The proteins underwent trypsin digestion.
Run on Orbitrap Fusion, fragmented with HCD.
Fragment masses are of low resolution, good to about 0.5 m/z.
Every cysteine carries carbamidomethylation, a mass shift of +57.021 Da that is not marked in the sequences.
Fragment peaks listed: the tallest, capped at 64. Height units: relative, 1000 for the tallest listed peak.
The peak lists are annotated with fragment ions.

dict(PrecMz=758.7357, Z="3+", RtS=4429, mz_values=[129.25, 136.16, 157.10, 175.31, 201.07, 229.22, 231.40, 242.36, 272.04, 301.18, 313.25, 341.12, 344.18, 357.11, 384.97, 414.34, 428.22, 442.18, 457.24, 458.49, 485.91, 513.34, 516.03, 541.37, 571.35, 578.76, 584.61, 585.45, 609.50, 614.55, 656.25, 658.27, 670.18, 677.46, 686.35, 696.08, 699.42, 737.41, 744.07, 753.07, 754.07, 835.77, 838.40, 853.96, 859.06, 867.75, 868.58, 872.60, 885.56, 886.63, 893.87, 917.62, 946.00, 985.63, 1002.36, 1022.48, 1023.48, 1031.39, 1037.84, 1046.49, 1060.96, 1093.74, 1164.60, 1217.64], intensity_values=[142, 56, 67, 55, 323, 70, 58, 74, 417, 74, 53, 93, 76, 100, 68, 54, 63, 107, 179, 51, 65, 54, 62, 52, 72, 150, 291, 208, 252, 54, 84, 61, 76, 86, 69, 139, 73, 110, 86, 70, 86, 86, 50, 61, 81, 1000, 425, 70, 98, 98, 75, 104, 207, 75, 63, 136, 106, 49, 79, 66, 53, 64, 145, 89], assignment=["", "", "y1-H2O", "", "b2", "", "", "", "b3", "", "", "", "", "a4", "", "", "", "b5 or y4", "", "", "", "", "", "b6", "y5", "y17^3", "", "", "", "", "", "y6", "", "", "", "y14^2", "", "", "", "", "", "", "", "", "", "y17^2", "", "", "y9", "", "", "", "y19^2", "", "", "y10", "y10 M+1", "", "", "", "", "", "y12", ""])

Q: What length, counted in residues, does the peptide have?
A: A total of 23 residues.

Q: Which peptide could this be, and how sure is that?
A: AEAIGVPMDLIAAHGAVSEPVAR
Match confidence: almost certain, 99%

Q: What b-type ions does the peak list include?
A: b2, b3 and b6.